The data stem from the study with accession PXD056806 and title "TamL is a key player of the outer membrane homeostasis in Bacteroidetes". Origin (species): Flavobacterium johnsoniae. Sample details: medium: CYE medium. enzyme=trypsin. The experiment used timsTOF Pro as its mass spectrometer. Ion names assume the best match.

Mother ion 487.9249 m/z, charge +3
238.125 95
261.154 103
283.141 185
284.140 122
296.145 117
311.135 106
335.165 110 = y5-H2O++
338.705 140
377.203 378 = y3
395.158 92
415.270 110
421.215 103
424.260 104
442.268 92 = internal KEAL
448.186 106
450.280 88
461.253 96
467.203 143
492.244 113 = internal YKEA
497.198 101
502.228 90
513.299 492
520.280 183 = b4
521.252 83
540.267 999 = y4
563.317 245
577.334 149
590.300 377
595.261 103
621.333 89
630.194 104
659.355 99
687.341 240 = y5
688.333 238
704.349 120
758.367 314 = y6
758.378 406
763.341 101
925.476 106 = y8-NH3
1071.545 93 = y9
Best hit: VYKEALAFYTEK
Probability correct: 99%
Modifications: none; Error: -1.5 ppm; Explained intensity: 37%; Bonds covered: 6 of 11; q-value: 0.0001; From protein: Protein translocase subunit SecA (secA, A0A1M5JL05); Residues: 882-893; Taxon: Flavobacterium johnsoniae; Neutral mass: 1460.753 Da; Order taken from the database: V1-K3, A5-L6, T10-K12